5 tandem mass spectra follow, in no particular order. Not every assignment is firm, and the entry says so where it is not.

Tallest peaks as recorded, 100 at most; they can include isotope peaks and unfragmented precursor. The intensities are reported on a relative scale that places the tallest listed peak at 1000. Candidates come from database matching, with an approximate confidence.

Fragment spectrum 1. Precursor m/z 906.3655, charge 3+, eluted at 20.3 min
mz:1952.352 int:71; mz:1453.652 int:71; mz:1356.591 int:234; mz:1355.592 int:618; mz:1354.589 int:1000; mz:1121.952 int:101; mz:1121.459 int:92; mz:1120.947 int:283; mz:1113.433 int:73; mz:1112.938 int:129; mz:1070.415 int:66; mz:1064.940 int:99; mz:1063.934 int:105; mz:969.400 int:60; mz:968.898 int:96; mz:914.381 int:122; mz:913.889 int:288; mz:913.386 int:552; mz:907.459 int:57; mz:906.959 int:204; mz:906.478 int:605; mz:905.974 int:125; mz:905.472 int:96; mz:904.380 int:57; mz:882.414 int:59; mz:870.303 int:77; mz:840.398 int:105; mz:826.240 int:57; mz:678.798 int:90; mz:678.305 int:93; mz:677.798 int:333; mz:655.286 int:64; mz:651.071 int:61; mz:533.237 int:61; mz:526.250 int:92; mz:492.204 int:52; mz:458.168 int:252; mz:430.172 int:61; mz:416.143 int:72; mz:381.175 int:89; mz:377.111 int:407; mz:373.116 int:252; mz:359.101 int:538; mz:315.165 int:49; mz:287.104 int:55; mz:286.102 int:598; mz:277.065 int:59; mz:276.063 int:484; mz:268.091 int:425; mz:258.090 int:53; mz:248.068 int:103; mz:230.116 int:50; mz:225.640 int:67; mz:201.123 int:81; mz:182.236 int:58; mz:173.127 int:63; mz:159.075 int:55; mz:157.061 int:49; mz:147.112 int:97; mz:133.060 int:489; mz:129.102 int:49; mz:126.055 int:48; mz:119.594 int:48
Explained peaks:
147.112 → y1+
526.250 → y4+
655.286 → y5+
840.398 → y7+
1354.589 → y11+
677.798 → y11++
1453.652 → y12+
913.386 → y15++
1063.934 → y18++
1120.947 → y19++
276.063 → b2+
377.111 → b3+
129.102 → y1-H2O+
904.380 → y15-H2O++
968.898 → y16-H2O++
359.101 → b3-H2O+
458.168 → b4-H2O+
248.068 → a2+
173.127 → internal TV-CO
201.123 → internal TV
258.090 → internal PC(cam)
315.165 → internal TVN
373.116 → internal PDC(cam)
416.143 → internal NGDE
277.065 → b2+ 13C
678.305 → y11++ 13C
913.889 → y15++ 13C
969.400 → y16-H2O++ 13C
1355.592 → y11+ 13C
1356.591 → y11+ 13C2
Top hit: DC(cam)TVNGDEPDC(cam)VPC(cam)QEGKEYTDK selected as M+1 [probable, 90%]
Elemental formula: C108H166N30O46S3
Theoretical neutral mass: 2715.0735 Da
Cleavages seen: 11 of 22
Protein match: Tumor necrosis factor receptor superfamily member 6 (FAS, P25445)
Measured neutral mass: 2716.075 Da (M+1 peak)

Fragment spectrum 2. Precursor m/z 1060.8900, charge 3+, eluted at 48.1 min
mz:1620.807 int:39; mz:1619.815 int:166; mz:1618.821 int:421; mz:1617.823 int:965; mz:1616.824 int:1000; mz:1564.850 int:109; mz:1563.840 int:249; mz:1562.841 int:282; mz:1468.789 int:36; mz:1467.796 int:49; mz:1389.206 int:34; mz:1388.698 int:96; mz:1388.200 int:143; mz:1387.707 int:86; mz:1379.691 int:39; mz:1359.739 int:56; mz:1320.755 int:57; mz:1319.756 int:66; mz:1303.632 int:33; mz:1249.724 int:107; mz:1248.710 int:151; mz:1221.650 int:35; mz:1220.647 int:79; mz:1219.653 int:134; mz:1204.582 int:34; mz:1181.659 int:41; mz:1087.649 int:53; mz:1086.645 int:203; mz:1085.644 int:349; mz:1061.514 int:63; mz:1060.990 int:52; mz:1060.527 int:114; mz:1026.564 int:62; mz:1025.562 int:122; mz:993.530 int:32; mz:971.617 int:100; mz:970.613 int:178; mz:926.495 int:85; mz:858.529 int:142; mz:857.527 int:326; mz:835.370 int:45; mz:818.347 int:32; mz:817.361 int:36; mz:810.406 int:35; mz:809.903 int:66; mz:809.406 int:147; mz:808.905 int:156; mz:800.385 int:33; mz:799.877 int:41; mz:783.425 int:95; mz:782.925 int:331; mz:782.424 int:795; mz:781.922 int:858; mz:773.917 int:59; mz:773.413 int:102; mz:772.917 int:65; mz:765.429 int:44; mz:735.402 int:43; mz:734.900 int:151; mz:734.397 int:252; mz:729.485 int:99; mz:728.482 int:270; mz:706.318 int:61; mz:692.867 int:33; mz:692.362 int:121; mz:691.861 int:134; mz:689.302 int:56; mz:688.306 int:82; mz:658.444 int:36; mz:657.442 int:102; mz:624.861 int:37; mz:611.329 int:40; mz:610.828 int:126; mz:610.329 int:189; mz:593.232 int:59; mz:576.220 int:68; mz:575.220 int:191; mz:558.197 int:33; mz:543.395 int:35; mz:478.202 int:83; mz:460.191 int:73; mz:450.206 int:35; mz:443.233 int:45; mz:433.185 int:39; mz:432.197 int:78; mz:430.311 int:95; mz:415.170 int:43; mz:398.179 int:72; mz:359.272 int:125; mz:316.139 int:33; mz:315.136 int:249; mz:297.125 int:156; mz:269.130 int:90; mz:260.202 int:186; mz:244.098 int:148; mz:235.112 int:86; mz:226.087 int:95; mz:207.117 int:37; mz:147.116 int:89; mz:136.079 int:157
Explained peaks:
147.116 → y1+
359.272 → y3+
543.395 → y5+
657.442 → y6+
136.079 → Imm-Y
658.444 → y6+ 13C
Top hit: NLATLERYVETQAKEN(deam)AYDLEANLAVLK [outside chance, 20%] / N(deam)LATLERYVETQAKENAYDLEANLAVLK [outside chance, 20%] / NLATLERYVETQ(deam)AKENAYDLEANLAVLK [outside chance, 15%] / something else [uncertain, 45%]
Measured neutral mass: 3179.648 Da

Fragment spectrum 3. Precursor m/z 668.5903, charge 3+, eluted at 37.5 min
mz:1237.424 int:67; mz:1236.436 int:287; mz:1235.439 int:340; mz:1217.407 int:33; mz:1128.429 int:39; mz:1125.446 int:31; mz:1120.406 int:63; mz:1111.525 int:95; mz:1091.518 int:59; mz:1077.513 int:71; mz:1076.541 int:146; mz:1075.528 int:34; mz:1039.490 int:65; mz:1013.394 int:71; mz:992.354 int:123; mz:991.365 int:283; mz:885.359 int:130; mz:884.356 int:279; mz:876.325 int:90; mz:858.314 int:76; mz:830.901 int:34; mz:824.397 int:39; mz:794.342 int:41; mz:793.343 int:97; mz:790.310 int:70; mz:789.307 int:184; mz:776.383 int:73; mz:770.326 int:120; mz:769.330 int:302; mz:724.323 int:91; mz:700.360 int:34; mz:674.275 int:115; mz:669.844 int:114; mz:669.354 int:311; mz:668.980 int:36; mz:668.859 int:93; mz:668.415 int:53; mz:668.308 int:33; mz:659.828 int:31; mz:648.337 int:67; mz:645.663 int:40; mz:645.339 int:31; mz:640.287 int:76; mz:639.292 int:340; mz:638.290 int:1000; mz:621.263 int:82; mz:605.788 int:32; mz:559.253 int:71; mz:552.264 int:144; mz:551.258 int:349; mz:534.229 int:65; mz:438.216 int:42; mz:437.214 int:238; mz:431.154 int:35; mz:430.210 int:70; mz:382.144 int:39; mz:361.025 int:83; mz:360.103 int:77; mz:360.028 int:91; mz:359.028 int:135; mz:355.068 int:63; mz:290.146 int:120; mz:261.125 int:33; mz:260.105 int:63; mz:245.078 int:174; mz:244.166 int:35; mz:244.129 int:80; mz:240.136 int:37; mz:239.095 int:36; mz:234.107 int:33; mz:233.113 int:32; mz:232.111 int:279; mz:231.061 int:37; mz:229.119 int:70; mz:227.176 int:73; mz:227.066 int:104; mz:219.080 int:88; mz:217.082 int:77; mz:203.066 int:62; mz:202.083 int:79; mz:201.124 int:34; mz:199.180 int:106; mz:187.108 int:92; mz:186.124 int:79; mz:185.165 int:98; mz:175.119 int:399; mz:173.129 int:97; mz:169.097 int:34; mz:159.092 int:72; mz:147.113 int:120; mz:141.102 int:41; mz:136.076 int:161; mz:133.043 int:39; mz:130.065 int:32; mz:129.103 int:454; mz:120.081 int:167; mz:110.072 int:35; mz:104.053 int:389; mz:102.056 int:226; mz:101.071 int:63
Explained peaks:
175.119 → y1+
290.146 → y2+
437.214 → y3+
551.258 → y4+
638.290 → y5+
769.330 → y6+
884.356 → y7+
1013.394 → y8+
1128.429 → y9+
244.129 → b2+
430.210 → b3+
559.253 → b4+
674.275 → b5+
789.307 → b6+
991.365 → b8+
1120.406 → b9+
1235.439 → b10+
534.229 → y4-NH3+
621.263 → y5-NH3+
202.083 → internal SN
203.066 → internal DS
217.082 → internal ED-CO
219.080 → internal MS
227.066 → internal ED-H2O
231.061 → internal DD
245.078 → internal ED
360.103 → internal EDD
431.154 → internal DWE
102.056 → Imm-E
104.053 → Imm-M
120.081 → Imm-F
159.092 → Imm-W
438.216 → y3+ 13C
552.264 → y4+ 13C
639.292 → y5+ 13C
770.326 → y6+ 13C
790.310 → b6+ 13C
885.359 → y7+ 13C
1236.436 → b10+ 13C
Top hit: KDWEDDSDEDMSNFDR [secure, 99%]
Elemental formula: C81H114N22O36S
Theoretical neutral mass: 2002.7487 Da
Mass error: +0.2 ppm
Cleavages seen: 14 of 15
Protein match: Prostaglandin E synthase 3 (PTGES3, Q15185)
Measured neutral mass: 2002.749 Da

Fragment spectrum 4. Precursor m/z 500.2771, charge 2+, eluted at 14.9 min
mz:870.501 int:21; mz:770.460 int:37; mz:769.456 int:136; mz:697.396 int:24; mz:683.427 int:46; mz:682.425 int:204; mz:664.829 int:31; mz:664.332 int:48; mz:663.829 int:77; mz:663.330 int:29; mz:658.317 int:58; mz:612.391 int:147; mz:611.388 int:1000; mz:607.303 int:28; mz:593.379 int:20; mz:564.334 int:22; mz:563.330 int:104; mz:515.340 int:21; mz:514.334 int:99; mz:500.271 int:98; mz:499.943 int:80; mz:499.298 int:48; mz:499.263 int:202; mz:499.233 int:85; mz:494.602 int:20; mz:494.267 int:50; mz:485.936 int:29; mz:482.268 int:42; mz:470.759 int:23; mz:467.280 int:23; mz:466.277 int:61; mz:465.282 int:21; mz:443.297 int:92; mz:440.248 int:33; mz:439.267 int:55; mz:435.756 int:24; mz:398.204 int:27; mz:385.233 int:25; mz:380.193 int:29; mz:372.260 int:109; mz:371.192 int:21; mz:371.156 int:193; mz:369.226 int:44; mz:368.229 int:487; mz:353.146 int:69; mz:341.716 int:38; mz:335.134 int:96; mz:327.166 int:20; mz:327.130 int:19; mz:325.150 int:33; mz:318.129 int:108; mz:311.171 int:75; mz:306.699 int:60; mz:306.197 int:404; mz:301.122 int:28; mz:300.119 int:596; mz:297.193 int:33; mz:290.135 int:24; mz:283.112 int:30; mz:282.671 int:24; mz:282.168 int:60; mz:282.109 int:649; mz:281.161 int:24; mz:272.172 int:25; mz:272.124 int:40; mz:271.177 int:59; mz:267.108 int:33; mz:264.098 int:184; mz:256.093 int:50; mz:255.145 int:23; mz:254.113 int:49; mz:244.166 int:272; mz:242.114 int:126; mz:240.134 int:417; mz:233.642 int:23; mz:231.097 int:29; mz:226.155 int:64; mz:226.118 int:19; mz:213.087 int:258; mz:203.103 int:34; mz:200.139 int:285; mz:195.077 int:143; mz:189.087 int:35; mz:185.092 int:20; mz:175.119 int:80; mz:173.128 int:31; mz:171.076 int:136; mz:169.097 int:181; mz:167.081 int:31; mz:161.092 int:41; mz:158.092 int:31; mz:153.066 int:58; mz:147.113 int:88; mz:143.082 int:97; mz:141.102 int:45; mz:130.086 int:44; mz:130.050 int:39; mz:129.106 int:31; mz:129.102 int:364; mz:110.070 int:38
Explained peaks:
147.113 → y1+
244.166 → y2+
372.260 → y3+
443.297 → y4+
514.334 → y5+
611.388 → y6+
306.197 → y6++
682.425 → y7+
341.716 → y7++
769.456 → y8+
385.233 → y8++
870.501 → y9+
435.756 → y9++
130.050 → b1+
231.097 → b2+
318.129 → b3+
129.102 → y1-H2O+
130.086 → y1-NH3+
226.155 → y2-H2O+
213.087 → b2-H2O+
300.119 → b3-H2O+
371.156 → b4-H2O+
203.103 → a2+
290.135 → a3+
141.102 → internal AP-CO
143.082 → internal AA
161.092 → internal TS-CO
169.097 → internal AP
171.076 → internal TS-H2O
189.087 → internal TS
200.139 → internal AK
240.134 → internal APA
271.177 → internal AAK
297.193 → internal AKP
311.171 → internal APAA
327.166 → internal SAPA
368.229 → internal PAAK
465.282 → internal PAAKP
301.122 → b3-H2O+ 13C
306.699 → y6++ 13C
515.340 → y5+ 13C
612.391 → y6+ 13C
683.427 → y7+ 13C
770.460 → y8+ 13C
Top hit: (ac)-STSAPAAKPK [secure, 99%]
Elemental formula: C43H74N12O15
Theoretical neutral mass: 998.5397 Da
Mass error: -0.0 ppm
Cleavages seen: 9 of 9
Protein match: Histone H1.0 (H1-0, P07305)
Measured neutral mass: 998.540 Da

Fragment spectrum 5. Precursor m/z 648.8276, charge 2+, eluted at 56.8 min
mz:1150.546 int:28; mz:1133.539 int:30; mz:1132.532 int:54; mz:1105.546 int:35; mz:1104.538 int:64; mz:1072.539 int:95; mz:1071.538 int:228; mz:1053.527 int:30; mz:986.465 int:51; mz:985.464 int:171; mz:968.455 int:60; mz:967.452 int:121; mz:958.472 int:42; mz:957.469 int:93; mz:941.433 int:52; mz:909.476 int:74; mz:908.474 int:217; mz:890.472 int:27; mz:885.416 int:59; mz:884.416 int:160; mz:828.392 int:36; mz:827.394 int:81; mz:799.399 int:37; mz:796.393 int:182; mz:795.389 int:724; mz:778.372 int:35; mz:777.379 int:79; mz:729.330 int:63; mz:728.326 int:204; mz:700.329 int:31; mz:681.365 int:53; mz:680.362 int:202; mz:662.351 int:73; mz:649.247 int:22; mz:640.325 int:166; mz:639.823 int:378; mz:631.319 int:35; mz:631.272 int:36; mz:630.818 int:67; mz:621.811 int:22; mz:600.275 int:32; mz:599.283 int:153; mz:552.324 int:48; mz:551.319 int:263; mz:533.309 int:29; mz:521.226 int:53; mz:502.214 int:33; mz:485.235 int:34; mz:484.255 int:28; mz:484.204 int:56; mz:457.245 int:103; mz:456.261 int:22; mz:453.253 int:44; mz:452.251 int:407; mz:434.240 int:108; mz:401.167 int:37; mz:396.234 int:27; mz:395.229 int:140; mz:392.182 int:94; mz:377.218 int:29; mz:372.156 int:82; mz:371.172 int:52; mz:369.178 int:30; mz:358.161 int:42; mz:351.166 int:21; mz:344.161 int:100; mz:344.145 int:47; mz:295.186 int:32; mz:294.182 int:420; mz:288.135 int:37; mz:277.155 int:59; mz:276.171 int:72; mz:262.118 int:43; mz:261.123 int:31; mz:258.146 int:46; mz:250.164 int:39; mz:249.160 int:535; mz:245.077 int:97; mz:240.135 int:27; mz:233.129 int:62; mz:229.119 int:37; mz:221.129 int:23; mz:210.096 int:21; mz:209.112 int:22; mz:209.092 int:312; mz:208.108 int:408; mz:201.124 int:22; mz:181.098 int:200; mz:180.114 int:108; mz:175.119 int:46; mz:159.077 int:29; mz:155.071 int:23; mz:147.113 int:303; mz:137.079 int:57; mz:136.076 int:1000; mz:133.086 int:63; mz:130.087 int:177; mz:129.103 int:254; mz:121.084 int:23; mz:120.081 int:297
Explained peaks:
147.113 → y1+
294.182 → y2+
395.229 → y3+
452.251 → y4+
551.319 → y5+
680.362 → y6+
795.389 → y7+
908.474 → y8+
1071.538 → y9+
1150.546 → b10+
129.103 → y1-H2O+
130.087 → y1-NH3+
276.171 → y2-H2O+
277.155 → y2-NH3+
377.218 → y3-H2O+
434.240 → y4-H2O+
533.309 → y5-H2O+
662.351 → y6-H2O+
777.379 → y7-H2O+
890.472 → y8-H2O+
1053.527 → y9-H2O+
208.108 → b2-H2O+
209.092 → b2-NH3+
371.172 → b3-H2O+
372.156 → b3-NH3+
484.255 → b4-H2O+
599.283 → b5-H2O+
728.326 → b6-H2O+
827.394 → b7-H2O+
884.416 → b8-H2O+
985.464 → b9-H2O+
1132.532 → b10-H2O+
639.823 → precursor-H2O++
159.077 → internal GT
201.124 → internal ID-CO
229.119 → internal ID
233.129 → internal PY-CO
240.135 → internal VGT-H2O
245.077 → internal DE
258.146 → internal VGT
261.123 → internal PY
344.145 → internal DEV
358.161 → internal IDE
392.182 → internal YID
401.167 → internal DEVG
521.226 → internal YIDE
120.081 → Imm-F
136.076 → Imm-Y
121.084 → Imm-F 13C
137.079 → Imm-Y 13C
209.112 → b2-H2O+ 13C
210.096 → b2-NH3+ 13C
295.186 → y2+ 13C
396.234 → y3+ 13C
453.253 → y4+ 13C
552.324 → y5+ 13C
640.325 → precursor-H2O++ 13C
681.365 → y6+ 13C
729.330 → b6-H2O+ 13C
796.393 → y7+ 13C
828.392 → b7-H2O+ 13C
885.416 → b8-H2O+ 13C
909.476 → y8+ 13C
986.465 → b9-H2O+ 13C
1072.539 → y9+ 13C
1133.539 → b10-H2O+ 13C
Top hit: QPYIDEVGTFK [secure, 99%]
Elemental formula: C60H89N13O19
Theoretical neutral mass: 1295.6398 Da
Mass error: +0.7 ppm
Cleavages seen: 9 of 10
Protein match: Myelin protein P0 (MPZ, P25189)
Measured neutral mass: 1295.641 Da

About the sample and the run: Sample source (organism): Homo sapiens. The spectra were recorded with HCD fragmentation.